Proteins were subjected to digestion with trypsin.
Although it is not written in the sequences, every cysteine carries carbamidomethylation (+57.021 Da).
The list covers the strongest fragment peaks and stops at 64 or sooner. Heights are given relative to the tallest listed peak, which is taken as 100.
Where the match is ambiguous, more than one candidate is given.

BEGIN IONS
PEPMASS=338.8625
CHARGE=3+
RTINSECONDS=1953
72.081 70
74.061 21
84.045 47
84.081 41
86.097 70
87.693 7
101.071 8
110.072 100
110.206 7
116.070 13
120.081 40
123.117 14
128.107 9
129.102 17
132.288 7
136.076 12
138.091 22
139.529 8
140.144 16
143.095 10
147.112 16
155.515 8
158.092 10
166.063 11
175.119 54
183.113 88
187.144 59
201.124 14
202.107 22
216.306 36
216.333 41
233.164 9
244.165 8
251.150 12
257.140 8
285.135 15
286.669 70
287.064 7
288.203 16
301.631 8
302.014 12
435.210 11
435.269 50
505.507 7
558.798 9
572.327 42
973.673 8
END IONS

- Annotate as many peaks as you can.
    175.119 y1
  288.203 y2
  435.269 y3
  572.327 y4
  286.669 y4++
  158.092 y1-NH3
  201.124 a2
  251.150 internal LH
  257.140 internal HF-CO
  285.135 internal HF
  72.081 imm. V
  74.061 imm. T
  84.045 imm. E-H2O
  86.097 imm. L/I
  110.072 imm. H
  120.081 imm. F

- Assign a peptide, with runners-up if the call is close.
  EVTLHFLR (high, 98%)

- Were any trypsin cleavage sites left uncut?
  Count: 0.

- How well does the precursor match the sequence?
  Using the theoretical m/z of 338.8625, one obtains an error of -0.1 ppm.

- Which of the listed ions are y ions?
  y1, y2, y3 and y4.

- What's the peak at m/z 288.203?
  m/z 288.203 represents y2, namely the last 2 residues (LR), charge 1+.